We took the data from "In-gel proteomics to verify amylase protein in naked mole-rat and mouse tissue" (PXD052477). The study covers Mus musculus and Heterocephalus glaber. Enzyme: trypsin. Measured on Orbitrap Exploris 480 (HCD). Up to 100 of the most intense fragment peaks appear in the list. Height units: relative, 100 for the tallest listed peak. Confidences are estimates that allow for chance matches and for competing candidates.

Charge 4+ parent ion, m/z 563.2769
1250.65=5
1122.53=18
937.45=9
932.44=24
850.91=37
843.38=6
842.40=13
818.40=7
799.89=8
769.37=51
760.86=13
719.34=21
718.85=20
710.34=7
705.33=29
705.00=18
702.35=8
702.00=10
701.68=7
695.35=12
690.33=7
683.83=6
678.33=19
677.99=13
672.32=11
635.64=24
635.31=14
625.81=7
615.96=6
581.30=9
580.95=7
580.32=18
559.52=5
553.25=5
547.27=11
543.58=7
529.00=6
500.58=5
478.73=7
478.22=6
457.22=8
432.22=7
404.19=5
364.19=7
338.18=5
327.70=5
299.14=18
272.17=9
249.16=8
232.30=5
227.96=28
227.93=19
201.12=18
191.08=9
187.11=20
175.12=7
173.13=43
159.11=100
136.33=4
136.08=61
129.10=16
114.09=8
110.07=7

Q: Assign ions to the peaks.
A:
- 580.32: y(5)
- 695.35: y(6)
- 937.45: y(8)
- 1122.53: y(10)
- 625.81: y(11)(2+)
- 690.33: y(12)(2+)
- 718.85: y(13)(2+)
- 769.37: y(14)(2+)
- 850.91: y(15)(2+)
- 932.44: y(16)(2+)
- 187.11: b(2)
- 702.00: b(19)(3+)
- 129.10: y(1)-H2O
- 678.33: y(6)-NH3
- 553.25: y(10)-NH3(2+)
- 710.34: y(13)-NH3(2+)
- 760.86: y(14)-NH3(2+)
- 842.40: y(15)-NH3(2+)
- 705.33: b(13)-H2O(2+)
- 159.11: a(2)
- 173.13: int(SL-CO)
- 201.12: int(SL)
- 364.19: int(SLY)
- 136.08: immonium Y

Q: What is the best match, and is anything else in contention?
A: SVSLYYTGEKGQNQDYRGGK
Confidence: almost certain

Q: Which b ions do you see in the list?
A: b2 and b19.

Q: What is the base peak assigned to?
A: mz=159.11; ion=a(2); description=the first 2 residues (SV), charge 1+, minus CO

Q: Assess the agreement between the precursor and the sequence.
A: Calc. m/z 563.2751, error +3.2 ppm.

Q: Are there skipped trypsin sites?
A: Missed cleavages: 2; C-terminal to K10 and R17.